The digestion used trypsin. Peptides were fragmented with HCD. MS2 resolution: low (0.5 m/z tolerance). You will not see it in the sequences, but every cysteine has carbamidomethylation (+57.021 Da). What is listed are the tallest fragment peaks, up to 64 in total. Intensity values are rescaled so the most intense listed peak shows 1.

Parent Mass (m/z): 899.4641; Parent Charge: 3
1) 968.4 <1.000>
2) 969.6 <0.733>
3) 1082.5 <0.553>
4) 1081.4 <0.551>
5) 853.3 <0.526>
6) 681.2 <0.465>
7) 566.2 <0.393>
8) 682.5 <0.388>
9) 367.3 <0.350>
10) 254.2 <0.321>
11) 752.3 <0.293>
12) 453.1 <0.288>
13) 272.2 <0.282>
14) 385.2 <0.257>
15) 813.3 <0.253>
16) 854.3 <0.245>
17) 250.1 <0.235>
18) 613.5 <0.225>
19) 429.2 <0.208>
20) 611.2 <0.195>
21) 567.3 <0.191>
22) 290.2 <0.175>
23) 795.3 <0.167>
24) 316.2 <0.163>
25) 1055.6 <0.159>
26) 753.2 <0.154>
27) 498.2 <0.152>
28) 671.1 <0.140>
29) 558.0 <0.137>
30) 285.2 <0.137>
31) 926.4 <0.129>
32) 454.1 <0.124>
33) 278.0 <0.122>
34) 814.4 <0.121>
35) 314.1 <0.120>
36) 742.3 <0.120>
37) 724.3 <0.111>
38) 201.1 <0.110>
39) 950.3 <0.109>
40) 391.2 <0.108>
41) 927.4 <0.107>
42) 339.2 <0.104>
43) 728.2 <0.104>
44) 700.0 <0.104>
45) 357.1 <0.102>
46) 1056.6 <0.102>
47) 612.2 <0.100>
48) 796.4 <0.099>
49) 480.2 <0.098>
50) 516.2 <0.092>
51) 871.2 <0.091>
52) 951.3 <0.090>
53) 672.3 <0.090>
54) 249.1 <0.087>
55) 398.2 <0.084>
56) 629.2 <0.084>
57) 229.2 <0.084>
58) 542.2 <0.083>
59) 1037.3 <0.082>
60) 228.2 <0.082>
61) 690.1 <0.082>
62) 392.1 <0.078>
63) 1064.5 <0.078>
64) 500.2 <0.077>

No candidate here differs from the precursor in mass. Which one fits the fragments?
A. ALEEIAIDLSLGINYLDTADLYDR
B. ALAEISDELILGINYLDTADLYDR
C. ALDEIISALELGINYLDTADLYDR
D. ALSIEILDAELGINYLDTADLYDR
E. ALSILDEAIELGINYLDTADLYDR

ALSILDEAIELGINYLDTADLYDR (E). Count of matched b and y ions: 10 for A, 13 for B, 14 for C, 12 for D and 16 for E.

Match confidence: confident
Assigned peaks: b3-H2O 254.2; b3 272.2; y2 290.2; b4-H2O 367.3; b4 385.2; y3 453.1; b5-H2O 480.2; b5 498.2; y4 566.2; y4 iso1 567.3; b12²⁺ or b6 613.5; y5 681.2; b7-H2O 724.3; b7 742.3; y6 752.3; y6 iso1 753.2; b8-H2O 795.3; b8-H2O iso1 796.4; b8 813.3; b8 iso1 814.4; y7 853.3; y7 iso1 854.3; b9 926.4; y8-H2O 950.3; y8 968.4; b10 1055.6; b10 iso1 1056.6; y9-NH3 1064.5; y9 1081.4